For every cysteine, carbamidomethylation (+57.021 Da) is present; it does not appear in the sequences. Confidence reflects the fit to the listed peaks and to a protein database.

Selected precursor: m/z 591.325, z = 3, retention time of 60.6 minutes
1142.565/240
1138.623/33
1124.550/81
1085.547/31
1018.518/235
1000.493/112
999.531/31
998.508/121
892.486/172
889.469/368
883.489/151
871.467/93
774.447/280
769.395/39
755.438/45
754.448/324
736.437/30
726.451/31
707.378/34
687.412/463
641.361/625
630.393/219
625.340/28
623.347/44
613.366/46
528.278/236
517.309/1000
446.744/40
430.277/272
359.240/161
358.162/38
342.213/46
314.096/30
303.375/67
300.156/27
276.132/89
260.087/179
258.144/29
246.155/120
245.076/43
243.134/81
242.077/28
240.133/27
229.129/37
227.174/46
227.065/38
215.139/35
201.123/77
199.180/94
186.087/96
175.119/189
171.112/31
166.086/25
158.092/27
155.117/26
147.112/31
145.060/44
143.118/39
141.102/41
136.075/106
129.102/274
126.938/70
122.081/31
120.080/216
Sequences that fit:
1. KAAAGELLEDSGLSALAR (99%)
Modified residues: none | Matched intensity: 79% | Organism: Stylophora pistillata | Residues whose order the peaks leave open: K1-A4, G5-E6
Fragment matches:
1142.565/240 <b12>
1138.623/33 <?>
1124.550/81 <b12-H2O>
1085.547/31 <b11>
1018.518/235 <y10>
1000.493/112 <?>
999.531/31 <?>
998.508/121 <b10>
892.486/172 <?>
889.469/368 <y9>
883.489/151 <b9>
871.467/93 <y9-H2O>
774.447/280 <y8>
769.395/39 <?>
755.438/45 <?>
754.448/324 <b8>
736.437/30 <b8-H2O>
726.451/31 <a8>
707.378/34 <?>
687.412/463 <y7>
641.361/625 <b7>
630.393/219 <y6>
625.340/28 <?>
623.347/44 <b7-H2O>
613.366/46 <y6-NH3>
528.278/236 <b6>
517.309/1000 <y5>
446.744/40 <?>
430.277/272 <y4>
359.240/161 <y3>
358.162/38 <internal LED>
342.213/46 <b4>
314.096/30 <?>
303.375/67 <?>
300.156/27 <internal GEL>
276.132/89 <?>
260.087/179 <internal DSG>
258.144/29 <internal SGL>
246.155/120 <y2>
245.076/43 <internal ED>
243.134/81 <internal EL>
242.077/28 <internal DSG-H2O>
240.133/27 <internal SGL-H2O>
229.129/37 <y2-NH3>
227.174/46 <internal LL>
227.065/38 <internal ED-H2O>
215.139/35 <internal EL-CO>
201.123/77 <internal LS>
199.180/94 <internal LL-CO>
186.087/96 <?>
175.119/189 <y1>
171.112/31 <internal GL>
166.086/25 <?>
158.092/27 <y1-NH3>
155.117/26 <?>
147.112/31 <?>
145.060/44 <internal SG>
143.118/39 <internal GL-CO>
141.102/41 <?>
136.075/106 <?>
129.102/274 <?>
126.938/70 <?>
122.081/31 <?>
120.080/216 <?>

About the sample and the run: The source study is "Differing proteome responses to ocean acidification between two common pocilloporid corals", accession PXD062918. Sample organism: Stylophora pistillata. Sample conditions: material: whole body tissue; treatment: seawater pCO2 ~940 ppm; time: 62 days; medium: seawater at 28 C; method: Q Exactive HF, label-free. The proteins had been digested by trypsin. Peptides were fragmented with HCD.